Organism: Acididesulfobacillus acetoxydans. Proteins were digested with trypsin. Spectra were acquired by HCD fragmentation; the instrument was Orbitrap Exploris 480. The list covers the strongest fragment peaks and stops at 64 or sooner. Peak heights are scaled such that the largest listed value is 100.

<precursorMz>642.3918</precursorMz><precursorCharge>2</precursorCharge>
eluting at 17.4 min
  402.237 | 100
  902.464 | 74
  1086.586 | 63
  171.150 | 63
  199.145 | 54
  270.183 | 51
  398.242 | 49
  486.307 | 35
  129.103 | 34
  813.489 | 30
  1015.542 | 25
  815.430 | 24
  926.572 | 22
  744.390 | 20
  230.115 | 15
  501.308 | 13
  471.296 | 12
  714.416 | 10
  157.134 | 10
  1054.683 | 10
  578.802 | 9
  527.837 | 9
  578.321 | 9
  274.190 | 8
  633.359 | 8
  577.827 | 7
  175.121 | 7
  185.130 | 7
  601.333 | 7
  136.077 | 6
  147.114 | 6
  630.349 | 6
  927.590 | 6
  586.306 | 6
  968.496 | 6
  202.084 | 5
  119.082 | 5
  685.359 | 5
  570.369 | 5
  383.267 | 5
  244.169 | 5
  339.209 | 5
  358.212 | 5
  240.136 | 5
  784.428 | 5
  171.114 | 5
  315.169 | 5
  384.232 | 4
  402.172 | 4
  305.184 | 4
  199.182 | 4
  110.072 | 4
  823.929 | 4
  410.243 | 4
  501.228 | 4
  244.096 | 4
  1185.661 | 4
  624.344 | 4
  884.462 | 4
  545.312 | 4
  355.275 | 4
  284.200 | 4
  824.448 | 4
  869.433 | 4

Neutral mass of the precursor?
From (m/z − 1.00728) × 2 we get 1282.769 Da.

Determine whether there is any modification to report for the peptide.
No, none.

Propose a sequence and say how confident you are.
TQKIVIDPITR, near certain

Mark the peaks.
y7-H2O++ 398.24, y4 486.31, y7 813.49, y8 926.57, b2 230.12, b4 471.30, y6 714.42, y9 1054.68, y9++ 527.84, y1 175.12, y5 601.33, b5 570.37, b3 358.21
Likely also present: VVALSANEVPSAK (2+, m/z 642.86): y1 147.11, b2 199.15, b3 270.18, y3 305.18, b4 383.27, y4 402.24, y5 501.31, y6 630.35, y7 744.39, b8 784.43, y8 815.43, y9 902.46, y11 1086.59, y12 1185.66